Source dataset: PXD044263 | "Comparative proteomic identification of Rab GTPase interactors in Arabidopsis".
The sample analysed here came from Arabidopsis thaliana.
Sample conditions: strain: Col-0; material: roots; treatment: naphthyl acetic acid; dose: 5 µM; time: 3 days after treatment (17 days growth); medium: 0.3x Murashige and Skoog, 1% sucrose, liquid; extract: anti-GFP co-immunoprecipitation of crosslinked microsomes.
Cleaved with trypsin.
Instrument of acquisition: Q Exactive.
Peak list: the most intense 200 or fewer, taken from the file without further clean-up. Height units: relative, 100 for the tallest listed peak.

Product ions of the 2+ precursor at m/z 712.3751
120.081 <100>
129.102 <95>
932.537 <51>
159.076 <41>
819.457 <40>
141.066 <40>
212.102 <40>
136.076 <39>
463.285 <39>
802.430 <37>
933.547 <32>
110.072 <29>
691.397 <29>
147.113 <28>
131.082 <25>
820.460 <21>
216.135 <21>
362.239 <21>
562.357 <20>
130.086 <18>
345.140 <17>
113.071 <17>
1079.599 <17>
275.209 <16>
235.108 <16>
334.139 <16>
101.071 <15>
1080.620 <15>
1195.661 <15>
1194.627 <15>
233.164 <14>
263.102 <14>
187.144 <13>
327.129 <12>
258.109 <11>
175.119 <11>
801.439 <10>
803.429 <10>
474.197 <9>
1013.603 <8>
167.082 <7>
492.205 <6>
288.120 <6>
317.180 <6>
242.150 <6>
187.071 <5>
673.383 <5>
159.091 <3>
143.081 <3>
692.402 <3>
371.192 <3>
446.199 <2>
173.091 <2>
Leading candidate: GTADFLQEVTSKK (very high)
Modifications: none; Formula: C62H102N16O22; Theoretical neutral mass: 1422.7355 Da; Precursor mass error: +0.1 ppm; Bonds covered: 11 of 12; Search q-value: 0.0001; Neutral mass: 1422.736 Da
Fragment assignments:
147.113: y1
275.209: y2
362.239: y3
463.285: y4
562.357: y5
691.397: y6
819.457: y7
932.537: y8
1079.599: y9
1194.627: y10
159.076: b2
345.140: b4
492.205: b5
129.102: y1-18
130.086: y1-17
673.383: y6-18
801.439: y7-18
802.430: y7-17
141.066: b2-18
212.102: b3-18
327.129: b4-18
474.197: b5-18
131.082: a2
173.091: int TA
187.071: int AD
216.135: int SK
235.108: int DF-28
242.150: int LQ
258.109: int QE
263.102: int DF
288.120: int TAD
317.180: int TSK
334.139: int ADF
371.192: int LQE
101.071: immonium Q
120.081: immonium F
692.402: y6 13C
803.429: y7-17 13C
820.460: y7 13C
933.547: y8 13C